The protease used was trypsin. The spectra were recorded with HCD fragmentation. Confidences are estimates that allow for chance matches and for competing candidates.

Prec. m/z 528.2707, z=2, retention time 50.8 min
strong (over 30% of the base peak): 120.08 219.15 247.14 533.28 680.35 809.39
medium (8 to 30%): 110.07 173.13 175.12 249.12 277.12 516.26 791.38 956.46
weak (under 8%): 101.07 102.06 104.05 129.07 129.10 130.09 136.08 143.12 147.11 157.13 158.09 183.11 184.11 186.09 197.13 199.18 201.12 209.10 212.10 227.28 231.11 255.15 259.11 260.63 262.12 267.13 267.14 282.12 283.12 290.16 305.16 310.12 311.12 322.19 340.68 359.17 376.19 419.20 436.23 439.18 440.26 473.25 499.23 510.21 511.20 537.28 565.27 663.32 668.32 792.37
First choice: VFEFPNFR
How sure: confident
Mods: none
Formula: C52H70N12O12
Theoretical neutral mass: 1054.5236 Da
Cleavages seen: 7 of 7
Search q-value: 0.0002
Measured neutral mass: 1054.527 Da
Cleavage: one end was not made by the enzyme
Marked peaks: y1+ (175.12), y2+ (322.19), y3+ (436.23), y4+ (533.28), y4++ (267.14), y5+ (680.35), y5++ (340.68), y6+ (809.39), y7+ (956.46), b2+ (247.14), b3+ (376.19), y1-NH3+ (158.09), y2-NH3+ (305.16), y3-NH3+ (419.20), y4-NH3+ (516.26), y5-NH3+ (663.32), y6-H2O+ (791.38), y6-NH3+ (792.37), a2+ (219.15), int(PN-CO) (184.11), int(PN) (212.10), int(FE-CO) (249.12), int(FE-H2O) (259.11), int(NF) (262.12), int(FE) (277.12), int(FPN) (359.17), immonium E (102.06), immonium F (120.08)